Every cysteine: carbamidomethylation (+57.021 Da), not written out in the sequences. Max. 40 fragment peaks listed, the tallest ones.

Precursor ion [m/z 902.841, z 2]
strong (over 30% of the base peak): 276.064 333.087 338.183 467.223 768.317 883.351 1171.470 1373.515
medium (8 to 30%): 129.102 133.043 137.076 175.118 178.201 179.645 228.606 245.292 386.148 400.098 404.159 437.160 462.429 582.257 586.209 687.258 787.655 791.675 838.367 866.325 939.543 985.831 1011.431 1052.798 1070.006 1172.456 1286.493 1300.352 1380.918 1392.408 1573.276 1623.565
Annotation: y1 +R = 175.118; y2 +Y = 338.183; y3 +E = 467.223; y4 +D = 582.257; y6 +GE = 768.317; y7 +D = 883.351; y8 +K = 1011.431; y9 +C = 1171.470; y10 +D = 1286.493; y11 +S = 1373.515; y11^2 = 687.258; b2 +CD = 276.064; b3 +G = 333.087; y7-NH3 = 866.325; a1 = 133.043; internal-DCK = 404.159
Call: CDGVSDCKDGEDEYR
ID confidence: 0.99
Mods: only the fixed ones
Matched intensity: 65%
Bonds covered: 12 of 14

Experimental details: Recorded for this sample: run type: standard. Ions fragmented via HCD. Sample: chemically synthesised peptides.